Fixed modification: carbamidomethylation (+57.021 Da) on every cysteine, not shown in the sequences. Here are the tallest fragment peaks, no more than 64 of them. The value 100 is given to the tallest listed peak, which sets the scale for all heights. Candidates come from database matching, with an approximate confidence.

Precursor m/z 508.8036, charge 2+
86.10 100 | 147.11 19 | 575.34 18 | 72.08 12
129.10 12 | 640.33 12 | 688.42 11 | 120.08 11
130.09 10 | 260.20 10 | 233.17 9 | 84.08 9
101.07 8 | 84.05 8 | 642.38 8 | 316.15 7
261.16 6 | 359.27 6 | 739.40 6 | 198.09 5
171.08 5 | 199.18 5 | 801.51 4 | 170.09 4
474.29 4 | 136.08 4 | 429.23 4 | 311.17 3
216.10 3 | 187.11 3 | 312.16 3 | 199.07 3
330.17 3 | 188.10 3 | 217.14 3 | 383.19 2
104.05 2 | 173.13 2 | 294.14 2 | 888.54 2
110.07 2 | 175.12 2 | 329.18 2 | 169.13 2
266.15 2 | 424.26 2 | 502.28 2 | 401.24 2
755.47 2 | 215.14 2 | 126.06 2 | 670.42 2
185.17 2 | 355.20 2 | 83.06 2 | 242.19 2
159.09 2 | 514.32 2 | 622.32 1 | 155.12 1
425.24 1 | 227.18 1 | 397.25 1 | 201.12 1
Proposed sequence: QSLLTDVLK 99%
Explained intensity: 78%
Backbone bonds with an ion: 8 of 8
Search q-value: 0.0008
Order taken from the database: none
Peak identities:
ion	m/z
immonium L/I	86.10
y(1)	147.11
y(5)	575.34
immonium V	72.08
y(1)-H2O	129.10
b(6)-H2O	640.33
y(6)	688.42
y(1)-NH3	130.09
y(2)	260.20
immonium K-NH3	84.08
a(1)	101.07
immonium Q-NH3	84.05
internal TDV	316.15
y(3)	359.27
b(7)-H2O	739.40
b(2)-H2O	198.09
internal LL-CO	199.18
y(7)	801.51
y(4)	474.29
internal LTDV	429.23
b(3)-H2O	311.17
b(2)	216.10
b(3)-NH3	312.16
b(2)-NH3	199.07
internal LTD	330.17
a(2)	188.10
internal SL-CO	173.13
y(8)	888.54
b(3)	329.18
b(4)-H2O	424.26
internal LT	215.14
y(6)-H2O	670.42
y(2)-H2O	242.19
b(4)-NH3	425.24
internal LL	227.18
internal SL	201.12

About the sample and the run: Peptides were generated by digestion with trypsin. Source instrument: Q Exactive.